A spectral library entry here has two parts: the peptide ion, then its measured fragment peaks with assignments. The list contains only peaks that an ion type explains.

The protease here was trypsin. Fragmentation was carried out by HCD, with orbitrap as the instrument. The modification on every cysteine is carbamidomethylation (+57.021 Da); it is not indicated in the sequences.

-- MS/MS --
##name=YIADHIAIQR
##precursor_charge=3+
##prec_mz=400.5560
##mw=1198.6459
No.,m/z,INTENSITY,label
1,136.076,999,immonium Y
2,175.119,136,y1
3,249.160,272,a2
4,253.094,76,int DH
5,286.153,38,y2-NH3
6,303.174,42,y2
7,324.130,219,int ADH
8,369.227,170,y6 2+
9,416.263,95,y3
10,426.738,80,y7 2+
11,427.241,87,y7 2+ iso1
12,453.750,42,y8-NH3 2+
13,462.260,182,y8 2+
14,487.298,556,y4
15,518.799,145,y9 2+
16,600.382,316,y5
Certainty: secure